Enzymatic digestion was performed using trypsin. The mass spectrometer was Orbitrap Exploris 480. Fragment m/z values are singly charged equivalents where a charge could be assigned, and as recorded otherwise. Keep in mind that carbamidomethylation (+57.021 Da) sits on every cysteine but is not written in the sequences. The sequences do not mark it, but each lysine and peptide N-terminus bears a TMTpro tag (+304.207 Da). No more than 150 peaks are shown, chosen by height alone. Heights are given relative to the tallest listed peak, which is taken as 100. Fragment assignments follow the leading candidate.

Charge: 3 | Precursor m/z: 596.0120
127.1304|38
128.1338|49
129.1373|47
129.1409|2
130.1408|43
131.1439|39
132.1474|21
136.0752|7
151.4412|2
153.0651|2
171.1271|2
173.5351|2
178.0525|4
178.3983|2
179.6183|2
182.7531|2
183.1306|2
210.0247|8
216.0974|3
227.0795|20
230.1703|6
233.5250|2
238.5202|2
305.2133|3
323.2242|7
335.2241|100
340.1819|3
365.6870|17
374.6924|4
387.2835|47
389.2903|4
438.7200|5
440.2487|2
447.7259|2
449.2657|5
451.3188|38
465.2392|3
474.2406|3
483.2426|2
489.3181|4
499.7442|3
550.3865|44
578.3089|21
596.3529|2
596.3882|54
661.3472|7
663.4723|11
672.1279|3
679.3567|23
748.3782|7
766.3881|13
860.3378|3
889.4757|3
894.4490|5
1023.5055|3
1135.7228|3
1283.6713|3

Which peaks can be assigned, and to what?
m/z 127.13: reporter
m/z 128.13: reporter
m/z 129.14: reporter
m/z 129.14: reporter
m/z 130.14: reporter
m/z 131.14: reporter
m/z 132.15: reporter
m/z 305.21: whole tag
m/z 449.27: b2
m/z 451.32: y1
m/z 550.39: y2
m/z 578.31: b3
m/z 661.35: b4-18
m/z 663.47: y3
m/z 679.36: b4
m/z 748.38: b5-18
m/z 766.39: b5
m/z 894.45: b6

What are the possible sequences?
SGETSQASAIVK (0.99)

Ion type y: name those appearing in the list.
y1, y2 and y3.